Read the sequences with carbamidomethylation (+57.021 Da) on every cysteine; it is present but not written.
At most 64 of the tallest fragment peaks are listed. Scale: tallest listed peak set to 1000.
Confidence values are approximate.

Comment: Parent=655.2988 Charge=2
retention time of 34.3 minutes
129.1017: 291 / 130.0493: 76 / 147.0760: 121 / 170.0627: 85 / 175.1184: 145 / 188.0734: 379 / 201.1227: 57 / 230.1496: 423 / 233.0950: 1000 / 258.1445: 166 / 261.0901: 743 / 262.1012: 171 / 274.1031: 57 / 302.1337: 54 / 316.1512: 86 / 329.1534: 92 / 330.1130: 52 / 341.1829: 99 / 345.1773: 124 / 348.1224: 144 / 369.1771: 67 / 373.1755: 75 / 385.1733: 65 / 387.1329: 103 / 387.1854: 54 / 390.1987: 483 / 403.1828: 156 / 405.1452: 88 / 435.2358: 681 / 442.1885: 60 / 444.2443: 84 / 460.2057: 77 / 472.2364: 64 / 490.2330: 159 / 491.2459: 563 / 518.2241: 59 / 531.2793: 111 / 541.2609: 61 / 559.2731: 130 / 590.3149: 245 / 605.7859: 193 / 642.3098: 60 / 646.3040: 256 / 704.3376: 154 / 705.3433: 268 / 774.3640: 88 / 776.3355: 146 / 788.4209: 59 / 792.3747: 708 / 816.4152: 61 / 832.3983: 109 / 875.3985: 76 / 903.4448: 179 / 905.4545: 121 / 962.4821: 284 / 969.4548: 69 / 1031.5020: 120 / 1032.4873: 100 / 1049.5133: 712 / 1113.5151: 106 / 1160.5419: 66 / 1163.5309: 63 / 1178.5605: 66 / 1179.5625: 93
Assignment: MESGLSDVTKDQ
Conf.: firm
Alternative assignments: none close
Molecular formula: C52H88N14O23S; Monoisotopic mass: 1308.5867 Da; Error: -2.8 ppm; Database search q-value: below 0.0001; From protein: Protein THEM6 (THEM6, Q8WUY1); Protein positions: 197-208; Residues whose order the peaks leave open: none
Fragment ions: 147.0760 is y(1)+ | 262.1012 is y(2)+ | 390.1987 is y(3)+ | 491.2459 is y(4)+ | 590.3149 is y(5)+ | 705.3433 is y(6)+ | 792.3747 is y(7)+ | 905.4545 is y(8)+ | 962.4821 is y(9)+ | 1049.5133 is y(10)+ | 1178.5605 is y(11)+ | 261.0901 is b(2)+ | 348.1224 is b(3)+ | 405.1452 is b(4)+ | 518.2241 is b(5)+ | 1163.5309 is b(11)+ | 130.0493 is y(1)-NH3+ | 373.1755 is y(3)-NH3+ | 774.3640 is y(7)-H2O+ | 1031.5020 is y(10)-H2O+ | 1032.4873 is y(10)-NH3+ | 1160.5419 is y(11)-H2O+ | 330.1130 is b(3)-H2O+ | 387.1329 is b(4)-H2O+ | 233.0950 is a(2)+ | 490.2330 is a(5)+ | 646.3040 is prec-H2O++ | 201.1227 is int(LS) | 230.1496 is int(TK) | 258.1445 is int(SGL) | 274.1031 is int(ESG) | 302.1337 is int(SDV) | 316.1512 is int(LSD) | 345.1773 is int(TKD) | 387.1854 is int(ESGL) | 403.1828 is int(SDVT) | 444.2443 is int(DVTK) | 1179.5625 is y(11)+ isotope

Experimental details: The sample derives from Homo sapiens. The sample: material: retinal pigment epithelium, organelle-enriched fraction; clinical group: no AMD (Minnesota Grading System stage 1). Proteins were cut into peptides with trypsin. Recorded on Orbitrap Fusion Lumos.